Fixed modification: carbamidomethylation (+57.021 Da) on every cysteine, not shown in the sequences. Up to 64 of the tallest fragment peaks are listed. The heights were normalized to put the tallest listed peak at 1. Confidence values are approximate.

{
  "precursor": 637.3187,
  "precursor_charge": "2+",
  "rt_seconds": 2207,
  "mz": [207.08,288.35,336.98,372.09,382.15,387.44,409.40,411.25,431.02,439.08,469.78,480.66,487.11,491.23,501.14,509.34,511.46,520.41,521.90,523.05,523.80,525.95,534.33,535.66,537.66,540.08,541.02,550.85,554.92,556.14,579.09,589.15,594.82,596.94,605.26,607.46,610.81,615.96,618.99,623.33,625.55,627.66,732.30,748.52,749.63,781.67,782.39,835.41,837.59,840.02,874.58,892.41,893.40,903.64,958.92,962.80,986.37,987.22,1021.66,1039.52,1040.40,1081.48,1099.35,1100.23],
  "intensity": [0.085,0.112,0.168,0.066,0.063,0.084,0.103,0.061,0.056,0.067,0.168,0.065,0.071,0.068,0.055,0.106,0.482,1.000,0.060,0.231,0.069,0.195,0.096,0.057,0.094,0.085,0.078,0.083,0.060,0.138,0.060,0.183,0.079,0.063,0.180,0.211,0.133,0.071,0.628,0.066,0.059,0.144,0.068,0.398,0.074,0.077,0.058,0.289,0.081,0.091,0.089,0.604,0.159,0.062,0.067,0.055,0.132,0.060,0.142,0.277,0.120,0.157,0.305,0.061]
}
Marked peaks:
- y2, 288.35
- y3, 387.44
- y4, 534.33
- y6, 748.52
- y7, 835.41
- y8, 892.41
- y9, 1039.52
- y9++, 520.41
- b3, 382.15
- b4, 439.08
- b5, 525.95
- b9, 986.37
- b10, 1099.35
- y7-H2O++, 409.40
- y9-H2O++, 511.46
- b10-H2O, 1081.48
- a2, 207.08
- a4, 411.25
- y6 M+1, 749.63
- y8 M+1, 893.40
- b9 M+1, 987.22
- y9 M+1, 1040.40
- b10 M+1, 1100.23
Best match: SFFGSVDM[Oxidation]VLR 99%
PTMs: oxidation on M8 | Chemical formula: C57H88N14O17S | Precursor error: +4.4 ppm | Matched intensity: 53% | Backbone bonds with an ion: 8 of 10 | Protein match: cysteine--tRNA ligase (Tb06.3A7.350, Q585F2) | Order not shown by the fragments: S1-F2, V6-D7

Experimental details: Sample origin: Trypanosoma brucei. Protease for the digest: trypsin. The measurements used LTQ Orbitrap as the mass spectrometer and CID for fragmentation. Fragment tolerance: 0.5 m/z.